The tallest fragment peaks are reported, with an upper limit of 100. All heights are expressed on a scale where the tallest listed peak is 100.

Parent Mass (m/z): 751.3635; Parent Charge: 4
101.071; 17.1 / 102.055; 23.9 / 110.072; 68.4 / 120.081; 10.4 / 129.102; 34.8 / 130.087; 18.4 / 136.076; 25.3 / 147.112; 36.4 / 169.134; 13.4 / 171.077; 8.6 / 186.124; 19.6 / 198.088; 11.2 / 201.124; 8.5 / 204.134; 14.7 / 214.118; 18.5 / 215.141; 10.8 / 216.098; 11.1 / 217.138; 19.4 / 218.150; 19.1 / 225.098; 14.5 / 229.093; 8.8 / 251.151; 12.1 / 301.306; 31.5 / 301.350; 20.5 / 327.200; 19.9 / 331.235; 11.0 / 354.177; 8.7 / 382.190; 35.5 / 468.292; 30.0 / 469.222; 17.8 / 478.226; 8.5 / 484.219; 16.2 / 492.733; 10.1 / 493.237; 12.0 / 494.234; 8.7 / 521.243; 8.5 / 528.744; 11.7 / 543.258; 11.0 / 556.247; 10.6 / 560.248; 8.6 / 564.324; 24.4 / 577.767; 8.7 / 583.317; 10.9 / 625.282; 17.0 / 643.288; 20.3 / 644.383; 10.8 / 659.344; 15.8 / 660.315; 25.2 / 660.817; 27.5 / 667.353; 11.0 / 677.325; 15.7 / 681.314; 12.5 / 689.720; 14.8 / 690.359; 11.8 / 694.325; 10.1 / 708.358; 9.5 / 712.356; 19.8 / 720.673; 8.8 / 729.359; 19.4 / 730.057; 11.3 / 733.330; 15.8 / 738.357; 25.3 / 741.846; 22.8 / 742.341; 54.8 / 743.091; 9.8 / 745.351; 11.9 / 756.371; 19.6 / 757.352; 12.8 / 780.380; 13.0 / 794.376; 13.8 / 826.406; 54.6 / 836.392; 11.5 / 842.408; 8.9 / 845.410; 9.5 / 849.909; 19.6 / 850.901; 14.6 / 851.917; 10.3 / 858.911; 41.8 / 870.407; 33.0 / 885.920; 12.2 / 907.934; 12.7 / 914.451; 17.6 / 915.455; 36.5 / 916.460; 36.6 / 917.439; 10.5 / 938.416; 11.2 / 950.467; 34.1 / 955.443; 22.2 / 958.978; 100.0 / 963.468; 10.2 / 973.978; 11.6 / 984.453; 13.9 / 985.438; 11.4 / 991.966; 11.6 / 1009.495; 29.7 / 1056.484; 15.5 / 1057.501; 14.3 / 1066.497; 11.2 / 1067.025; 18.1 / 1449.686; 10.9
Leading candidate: LMHSSSLNNTSISRFGVNTENEDHLAK isolated at M+1
Assignment confidence: fair
Runners-up: LMHSSSLNN(deam)TSISRFGVNTENEDHLAK, speculative
Precursor neutral mass: 3001.425 Da (M+1 peak)
Peak identities for the first candidate:
- 102.055: imm. E
- 110.072: imm. H
- 120.081: imm. F
- 129.102: y1-H2O+
- 130.087: y1-NH3+
- 147.112: y1+
- 186.124: VN-CO internal
- 198.088: NT-H2O internal
- 201.124: y2-NH3+
- 214.118: VN internal
- 216.098: NT internal
- 217.138: a2+
- 218.150: y2+
- 225.098: HS internal
- 229.093: NN internal
- 251.151: HL internal
- 331.235: y3+
- 382.190: b3+
- 468.292: y4+
- 469.222: b4+
- 478.226: y8++
- 484.219: b9-NH3++
- 492.733: b9++
- 493.237: b9++ 13C
- 528.744: y9++
- 543.258: b10++
- 556.247: b5+
- 577.767: b11-H2O++
- 583.317: y5+
- 625.282: b6-H2O+
- 643.288: b6+
- 712.356: y6+
- 738.357: b7-H2O+
- 756.371: b7+
- 826.406: y7+
- 849.909: y15-H2O++
- 858.911: y15++
- 870.407: b8+
- 907.934: b17-NH3++
- 915.455: y16++
- 916.460: b17++
- 938.416: y8-NH3+
- 950.467: y17-NH3++
- 955.443: y8+
- 958.978: y17++
- 963.468: y26+++
- 984.453: b9+
- 1009.495: y18++
- 1056.484: y9+
- 1057.501: y19-H2O++

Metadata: The sample material stems from Mus musculus. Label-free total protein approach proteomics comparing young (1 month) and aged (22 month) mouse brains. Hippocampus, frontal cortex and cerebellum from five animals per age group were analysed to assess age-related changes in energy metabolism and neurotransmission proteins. The sample: strain: C57BL/10J; extract: SDS lysate, MED FASP LysC and trypsin digest. Proteins were subjected to digestion with trypsin. These are HCD spectra acquired on Q Exactive HF.